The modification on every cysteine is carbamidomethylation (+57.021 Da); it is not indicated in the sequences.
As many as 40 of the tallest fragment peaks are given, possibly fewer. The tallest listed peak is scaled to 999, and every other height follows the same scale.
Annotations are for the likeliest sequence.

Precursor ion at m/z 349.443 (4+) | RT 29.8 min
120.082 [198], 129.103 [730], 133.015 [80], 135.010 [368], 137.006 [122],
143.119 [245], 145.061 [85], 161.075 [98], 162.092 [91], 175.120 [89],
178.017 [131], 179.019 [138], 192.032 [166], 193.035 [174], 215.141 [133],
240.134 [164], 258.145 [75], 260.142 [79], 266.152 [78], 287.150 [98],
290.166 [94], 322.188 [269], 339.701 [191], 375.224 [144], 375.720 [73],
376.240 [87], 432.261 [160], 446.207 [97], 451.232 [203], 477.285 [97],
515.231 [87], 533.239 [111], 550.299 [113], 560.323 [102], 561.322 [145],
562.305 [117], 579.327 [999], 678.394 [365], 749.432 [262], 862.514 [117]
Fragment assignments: {"imm F": 120.082, "y(1)-H2O": 129.103, "b(2)": 145.061, "y(2)-H2O": 258.145, "internal-MK": 260.142, "y(4)++": 290.166, "y(5)++": 339.701, "y(6)++": 375.224, "y(3)": 432.261, "internal-GMKE": 446.207, "b(5)-H2O": 515.231, "b(5)": 533.239, "y(9)++": 560.323, "y(4)-H2O": 561.322, "y(4)-NH3": 562.305, "y(4)": 579.327, "y(5)": 678.394, "y(6)": 749.432, "y(7)": 862.514}
Candidate: SGMKELAVFREK
Estimated confidence: 0.99
Also possible: -
Monoisotopic mass: 1393.7388 Da | Backbone bonds with an ion: 7 of 11 | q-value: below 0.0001 | From protein: Insulin-like growth factor-binding protein 2 (IGFBP2, P18065) | Species: Homo sapiens

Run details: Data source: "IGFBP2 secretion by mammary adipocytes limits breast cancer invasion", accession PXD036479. Sample species: Homo sapiens. Experimental condition: material: conditioned medium; extract: GFP-trap immunoprecipitation after DTBP cross-linking. The enzyme used for digestion was trypsin. MS2 spectra: HCD, acquired on Q Exactive HF.